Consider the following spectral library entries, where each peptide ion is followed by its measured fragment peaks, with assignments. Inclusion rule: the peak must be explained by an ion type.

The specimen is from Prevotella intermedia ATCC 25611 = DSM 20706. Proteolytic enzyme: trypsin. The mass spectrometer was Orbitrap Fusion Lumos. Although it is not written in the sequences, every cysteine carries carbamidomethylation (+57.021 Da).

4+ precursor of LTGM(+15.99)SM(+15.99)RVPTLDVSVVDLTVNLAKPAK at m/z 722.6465
[129.102,33] <y1-H2O>, [147.112,23] <y1>, [159.112,14] <VS-CO internal>, [187.107,29] <VS internal>, [187.144,72] <a2>
[197.128,13] <b2-H2O>, [200.139,23] <y2-H2O>, [201.123,18] <y2-NH3>, [215.139,44] <b2>, [228.134,22] <NL internal>
[299.171,16] <NLA internal>, [315.202,100] <y3>, [401.203,17] <DVSV internal>, [427.219,63] <PTLD internal>, [443.297,38] <y4>
[514.335,42] <y5>, [526.287,17] <PTLDV internal>, [553.771,12] <b10 2+>, [585.348,14] <y11 2+>, [627.418,23] <y6>
[634.882,31] <y12 2+>, [667.826,39] <b12 2+>, [724.436,12] <y7-NH3>, [727.933,25] <y14 2+>, [741.462,86] <y7>
[751.870,38] <b14-H2O 2+>, [752.372,42] <b14-H2O 2+ isotope>, [760.874,16] <b14 2+>, [761.378,18] <b14 2+ isotope>, [801.405,15] <b15-H2O 2+>
[834.980,12] <y16 2+>, [840.529,67] <y8>, [908.434,52] <b8>, [917.454,15] <b17 2+>, [941.577,78] <y9>
[990.570,21] <y19 2+>, [991.072,29] <y19 2+ isotope>, [1054.660,30] <y10>, [1169.687,91] <y11>, [1268.754,65] <y12>
[1454.857,23] <y14>
Confidence: very high

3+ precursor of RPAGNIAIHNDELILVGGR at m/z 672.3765
[110.071,53] <Imm-H>, [157.108,6] <y1-H2O>, [158.092,3] <y1-NH3>, [175.119,7] <y1>, [252.109,10] <HN internal>
[272.135,4] <y3-NH3>, [289.162,16] <y3>, [305.177,5] <b6 2+>, [340.696,11] <b7 2+>, [359.120,3] <NDE internal>
[367.136,7] <HND internal>, [388.230,18] <y4>, [465.767,24] <b9 2+>, [496.179,5] <HNDE internal>, [496.263,13] <b5>
[501.315,35] <y5>, [522.789,16] <b10 2+>, [571.790,6] <b11-NH3 2+>, [580.302,33] <b11 2+>, [581.353,5] <a6>
[603.319,8] <y11-NH3 2+>, [609.347,21] <b6>, [611.831,37] <y11 2+>, [614.398,37] <y6>, [636.312,9] <b12-NH3 2+>
[644.824,48] <b12 2+>, [652.389,10] <a7>, [663.356,5] <b7-NH3>, [666.373,8] <precursor-H2O 3+>, [666.704,25] <precursor-NH3 3+>
[680.384,58] <b7>, [692.854,7] <b13-NH3 2+>, [701.365,32] <b13 2+>, [727.482,28] <y7>, [757.907,12] <b14 2+>
[758.408,12] <b14 2+ isotope>, [765.473,56] <a8>, [776.442,4] <b8-NH3>, [793.468,100] <b8>, [814.450,4] <b15 2+>
[838.513,4] <y8-H2O>, [856.525,29] <y8>, [930.010,4] <y18 2+>, [930.520,11] <b9>, [971.551,41] <y9>
[1068.570,9] <y10-NH3>, [1085.594,75] <y10>, [1205.629,4] <y11-NH3>, [1222.653,24] <y11>, [1335.736,5] <y12>
Confidence: very high

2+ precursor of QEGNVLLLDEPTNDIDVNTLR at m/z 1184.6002
[172.071,7] <GN internal>, [175.118,15] <y1>, [241.081,11] <b2-NH3>, [258.108,10] <b2>, [271.139,11] <GNV internal>
[283.102,6] <EGN-H2O internal>, [288.201,5] <y2>, [301.113,11] <EGN internal>, [315.129,5] <b3>, [400.181,7] <EGNV internal>
[411.161,13] <b4-H2O>, [412.145,30] <b4-NH3>, [428.176,7] <PTND internal>, [429.172,13] <b4>, [486.266,6] <y4-NH3>
[503.293,14] <y4>, [510.229,15] <b5-H2O>, [511.214,90] <b5-NH3>, [528.241,9] <b5>, [602.361,60] <y5>
[623.313,7] <b6-H2O>, [624.299,25] <b6-NH3>, [641.325,11] <b6>, [656.288,6] <PTNDID internal>, [717.388,14] <y6>
[736.397,6] <b7-H2O>, [737.385,10] <b7-NH3>, [754.407,5] <b7>, [830.471,41] <y7>, [945.500,8] <y8>
[964.511,6] <b9-H2O>, [1059.539,6] <y9>, [1160.585,6] <y10>, [1239.631,7] <y11-H2O>, [1240.624,9] <y11-NH3>
[1257.641,100] <y11>, [1368.674,19] <y12-H2O>, [1386.684,56] <y12>, [1484.693,6] <y13-NH3>, [1501.711,60] <y13>
[1597.773,6] <y14-NH3>, [1614.795,58] <y14>, [1710.865,5] <y15-NH3>, [1727.878,36] <y15>, [1823.948,5] <y16-NH3>
[1840.963,23] <y16>
Confidence: very high

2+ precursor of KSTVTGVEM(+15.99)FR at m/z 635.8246
[175.119,32] <y1>, [198.124,31] <b2-H2O>, [216.134,16] <b2>, [603.829,100] <precursor-CH4SO 2+>, [626.820,51] <precursor-H2O 2+>
[627.310,31] <precursor-NH3 2+>, [690.357,41] <y6-CH4SO>, [754.351,28] <y6>, [791.404,70] <y7-CH4SO>, [855.403,89] <y7>
[890.472,31] <y8-CH4SO>, [954.471,25] <y8>, [991.522,40] <y9-CH4SO>, [1055.518,25] <y9>, [1078.552,87] <y10-CH4SO>
[1142.553,49] <y10>
Confidence: very high